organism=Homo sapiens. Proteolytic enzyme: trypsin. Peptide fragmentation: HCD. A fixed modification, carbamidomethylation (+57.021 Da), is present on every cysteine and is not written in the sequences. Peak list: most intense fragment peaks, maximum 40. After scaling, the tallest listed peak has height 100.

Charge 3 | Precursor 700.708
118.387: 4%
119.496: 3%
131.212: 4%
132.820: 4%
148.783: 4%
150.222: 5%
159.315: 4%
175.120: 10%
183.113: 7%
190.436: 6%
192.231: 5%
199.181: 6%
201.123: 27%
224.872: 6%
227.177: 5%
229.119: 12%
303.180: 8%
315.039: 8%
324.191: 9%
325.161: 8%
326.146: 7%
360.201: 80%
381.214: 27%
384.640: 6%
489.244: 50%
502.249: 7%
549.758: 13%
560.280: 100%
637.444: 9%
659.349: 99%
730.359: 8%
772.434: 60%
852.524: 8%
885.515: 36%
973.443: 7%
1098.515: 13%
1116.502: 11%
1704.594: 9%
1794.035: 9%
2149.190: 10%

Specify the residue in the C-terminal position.
That is arginine (R).

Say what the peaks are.
175.120 = y1 +R, 303.180 = y2 +Q, 360.201 = y3 +G, 489.244 = y4 +E, 560.280 = y5 +A, 659.349 = y6 +V, 772.434 = y7 +L, 885.515 = y8 +L, 229.119 = b2 +EV, 324.191 = b3-H2O, 381.214 = b4-H2O, 1098.515 = b11-H2O, 201.123 = a2, 199.181 = int(LL-CO), 227.177 = int(LL)

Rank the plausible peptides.
EVIGMEAEVTGVLLVAEGQR - 0.99

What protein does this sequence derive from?
RUN and FYVE domain-containing protein 4 (RUFY4, Q6ZNE9), residues 308 to 327.

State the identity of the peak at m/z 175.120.
The ion y1 gives the peak at m/z 175.120; it corresponds to the last residue (R), charge 1+.

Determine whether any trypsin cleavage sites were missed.
The peptide contains none.